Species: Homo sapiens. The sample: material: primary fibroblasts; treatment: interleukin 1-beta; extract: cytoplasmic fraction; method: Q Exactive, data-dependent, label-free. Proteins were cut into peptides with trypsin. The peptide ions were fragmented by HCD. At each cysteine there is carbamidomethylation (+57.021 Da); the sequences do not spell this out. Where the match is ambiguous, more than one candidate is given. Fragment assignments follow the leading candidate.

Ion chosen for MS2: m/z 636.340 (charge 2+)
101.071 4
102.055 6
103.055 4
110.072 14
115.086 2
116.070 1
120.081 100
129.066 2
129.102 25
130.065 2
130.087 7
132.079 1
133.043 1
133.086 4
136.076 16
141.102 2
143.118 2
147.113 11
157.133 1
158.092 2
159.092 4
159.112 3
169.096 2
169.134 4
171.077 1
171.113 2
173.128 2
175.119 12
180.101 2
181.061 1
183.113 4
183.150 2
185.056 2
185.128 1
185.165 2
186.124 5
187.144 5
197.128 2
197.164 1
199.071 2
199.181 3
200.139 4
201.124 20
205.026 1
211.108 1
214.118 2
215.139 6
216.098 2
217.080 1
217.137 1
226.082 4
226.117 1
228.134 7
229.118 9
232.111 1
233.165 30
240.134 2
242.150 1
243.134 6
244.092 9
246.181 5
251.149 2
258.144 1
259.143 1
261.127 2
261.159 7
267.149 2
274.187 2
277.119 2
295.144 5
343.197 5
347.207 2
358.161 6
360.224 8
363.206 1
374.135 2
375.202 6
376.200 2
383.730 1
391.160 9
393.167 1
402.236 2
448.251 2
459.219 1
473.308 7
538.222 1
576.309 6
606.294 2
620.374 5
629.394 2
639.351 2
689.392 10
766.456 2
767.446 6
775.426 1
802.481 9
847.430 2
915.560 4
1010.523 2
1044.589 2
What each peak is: y1 +K 147.113, y2 +V 246.181, y3 +N 360.224, y4 +L 473.308, y5 +F 620.374, y6 +F 767.446, y8 +NE 1010.523, b2 +FL 261.159, b3 +N 375.202, y1-18 129.102, y1-17 130.087, y3-17 343.197, a2 233.165, a3 347.207, NEF internal 391.160, imm(E) 102.055, imm(F) 120.081
Match: FLNEFFLNVK via the M+1 peak - moderate / FLN[Deamidated]EFFLNVK - very weak
Protein match: Cysteine--tRNA ligase, cytoplasmic (CARS1, P49589) | Position in protein: 458-467 | Species: Homo sapiens | Observed mass: 1270.665 Da (M+1 peak)